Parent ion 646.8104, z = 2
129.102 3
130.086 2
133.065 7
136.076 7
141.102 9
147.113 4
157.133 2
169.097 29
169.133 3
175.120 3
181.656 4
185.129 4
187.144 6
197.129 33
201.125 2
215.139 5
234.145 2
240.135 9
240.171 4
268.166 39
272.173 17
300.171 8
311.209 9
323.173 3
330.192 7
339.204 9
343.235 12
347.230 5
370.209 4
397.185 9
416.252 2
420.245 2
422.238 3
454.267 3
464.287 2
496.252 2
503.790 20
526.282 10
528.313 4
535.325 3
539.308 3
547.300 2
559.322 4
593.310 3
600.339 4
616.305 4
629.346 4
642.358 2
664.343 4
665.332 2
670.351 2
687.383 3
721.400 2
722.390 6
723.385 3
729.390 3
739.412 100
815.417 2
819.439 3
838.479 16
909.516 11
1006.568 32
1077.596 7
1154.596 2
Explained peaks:
175.12,y1 +R
272.17,y2 +P
616.31,y6
729.39,y7 +L
201.13,a2
136.08,Y immonium
Candidate: LDDGYLAASDPR
P(correct): 90%
Could also be: n/a
Modifications: none | Chemical formula: C55H85N15O21 | Cleavages seen: 4 of 11 | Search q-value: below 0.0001 | Protein's organism: Mycobacterium tuberculosis | Residues the ladder does not order: L1-Y5, A7-D10
Further peaks fit a co-eluting peptide: LTAPAVPNGQPVK, charge 2, m/z 646.37; its peaks: y1 147.11, b2 215.14, y3 343.24, b5 454.27, y5 528.31, y6 642.36, y7 739.41, y8 838.48, y9 909.52, y10 1006.57

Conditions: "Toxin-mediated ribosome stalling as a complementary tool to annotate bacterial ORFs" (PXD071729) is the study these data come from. Sample organism: Mycobacterium tuberculosis H37Rv. Enzymatic digestion was performed using trypsin. Recorded on Orbitrap Eclipse.